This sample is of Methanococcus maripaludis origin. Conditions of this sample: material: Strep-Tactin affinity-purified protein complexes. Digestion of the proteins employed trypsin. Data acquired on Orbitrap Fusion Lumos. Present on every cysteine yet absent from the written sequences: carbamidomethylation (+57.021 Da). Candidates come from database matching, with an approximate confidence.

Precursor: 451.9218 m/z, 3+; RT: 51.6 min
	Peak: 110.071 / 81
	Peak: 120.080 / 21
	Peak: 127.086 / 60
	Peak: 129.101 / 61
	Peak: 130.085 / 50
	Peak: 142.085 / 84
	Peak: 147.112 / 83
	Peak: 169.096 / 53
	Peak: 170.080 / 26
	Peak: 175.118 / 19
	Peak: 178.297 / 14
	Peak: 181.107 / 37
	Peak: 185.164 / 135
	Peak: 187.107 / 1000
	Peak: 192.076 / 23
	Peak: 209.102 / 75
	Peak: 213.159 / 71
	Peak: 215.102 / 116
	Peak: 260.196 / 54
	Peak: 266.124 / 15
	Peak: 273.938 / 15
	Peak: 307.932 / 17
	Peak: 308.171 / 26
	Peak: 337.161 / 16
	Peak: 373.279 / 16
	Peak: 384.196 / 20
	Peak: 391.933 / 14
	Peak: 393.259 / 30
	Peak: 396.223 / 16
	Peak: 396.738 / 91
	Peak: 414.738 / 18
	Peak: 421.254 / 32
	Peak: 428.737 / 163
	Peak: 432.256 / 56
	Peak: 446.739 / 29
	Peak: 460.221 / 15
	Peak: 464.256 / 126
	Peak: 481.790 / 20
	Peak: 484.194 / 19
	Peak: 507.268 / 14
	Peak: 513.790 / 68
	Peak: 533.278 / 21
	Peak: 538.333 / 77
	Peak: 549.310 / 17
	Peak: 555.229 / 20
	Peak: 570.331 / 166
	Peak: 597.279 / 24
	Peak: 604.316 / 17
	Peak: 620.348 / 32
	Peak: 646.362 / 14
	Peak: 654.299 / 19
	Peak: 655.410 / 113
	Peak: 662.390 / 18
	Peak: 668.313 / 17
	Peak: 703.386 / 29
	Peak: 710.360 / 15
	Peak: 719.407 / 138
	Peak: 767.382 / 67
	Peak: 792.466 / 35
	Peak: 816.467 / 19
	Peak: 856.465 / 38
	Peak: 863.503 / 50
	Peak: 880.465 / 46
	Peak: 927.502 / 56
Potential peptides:
#1 DVLVAHGAAM[+15.9949]LLK 99%
Modified residues: oxidation on M10
Chemical formula: C60H104N16O17S
Precursor error: -3.7 ppm
Intensity explained: 78%
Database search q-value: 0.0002
Neutral mass: 1352.744 Da
Residues whose order the peaks leave open: D1-V2, A8-M10
Interpreted peaks: 147.112 -> y1, 260.196 -> y2, 373.279 -> y3, 662.390 -> y6, 719.407 -> y7, 856.465 -> y8, 428.737 -> y8++, 927.502 -> y9, 464.256 -> y9++, 513.790 -> y10++, 570.331 -> y11++, 215.102 -> b2, 129.101 -> y1-H2O, 130.085 -> y1-NH3, 655.410 -> y7-CH4SO, 792.466 -> y8-CH4SO, 396.738 -> y8-CH4SO++, 863.503 -> y9-CH4SO, 432.256 -> y9-CH4SO++, 481.790 -> y10-CH4SO++, 538.333 -> y11-CH4SO++, 187.107 -> a2, 181.107 -> internal AH-CO, 185.164 -> internal VL-CO, 209.102 -> internal AH, 213.159 -> internal VL, 266.124 -> internal AHG, 308.171 -> internal VAH, 337.161 -> internal AHGA, 421.254 -> internal LVAH, 110.071 -> imm(H)